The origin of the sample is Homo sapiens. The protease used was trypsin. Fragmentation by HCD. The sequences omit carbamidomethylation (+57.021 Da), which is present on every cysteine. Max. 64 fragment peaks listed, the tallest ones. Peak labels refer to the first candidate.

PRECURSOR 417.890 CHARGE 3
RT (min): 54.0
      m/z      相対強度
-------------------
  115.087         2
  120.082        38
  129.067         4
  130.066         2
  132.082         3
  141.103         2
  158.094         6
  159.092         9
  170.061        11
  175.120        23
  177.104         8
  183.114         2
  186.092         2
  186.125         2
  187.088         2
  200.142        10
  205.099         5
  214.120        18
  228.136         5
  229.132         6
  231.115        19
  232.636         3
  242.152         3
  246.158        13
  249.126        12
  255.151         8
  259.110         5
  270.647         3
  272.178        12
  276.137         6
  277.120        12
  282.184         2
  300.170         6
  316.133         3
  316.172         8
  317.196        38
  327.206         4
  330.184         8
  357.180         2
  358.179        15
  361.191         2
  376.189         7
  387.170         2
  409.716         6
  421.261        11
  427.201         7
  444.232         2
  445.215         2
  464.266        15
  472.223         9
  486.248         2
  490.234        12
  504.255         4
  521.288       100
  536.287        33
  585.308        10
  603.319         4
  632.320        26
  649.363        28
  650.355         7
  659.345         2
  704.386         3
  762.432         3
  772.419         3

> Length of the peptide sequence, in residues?
Its length is 11 residues.

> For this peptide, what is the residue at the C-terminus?
Arginine, R.

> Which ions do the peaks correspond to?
{"521.288": "y5", "317.196": "y3", "120.082": "immonium F", "632.320": "y6-NH3", "175.120": "y1", "214.120": "internal VN", "358.179": "b3-H2O", "464.266": "y4", "246.158": "y2", "277.120": "b2", "490.234": "b4", "249.126": "a2", "200.142": "internal NL-CO", "585.308": "b5-H2O", "472.223": "b4-H2O", "177.104": "internal GF-CO", "376.189": "b3", "300.170": "y3-NH3", "158.094": "y1-NH3", "229.132": "y2-NH3", "276.137": "internal GFA", "205.099": "internal GF", "259.110": "b2-H2O", "228.136": "internal NL", "603.319": "b5", "327.206": "internal VNL", "762.432": "y7", "232.636": "y4 2+", "242.152": "internal LQ", "186.125": "internal VN-CO", "361.191": "internal FVN"}

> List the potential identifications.
EFVNLQGFAAR (firm)

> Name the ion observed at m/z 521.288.
Ion: y5. m/z: 521.288. Corresponds to the last 5 residues (GFAAR), charge 1+.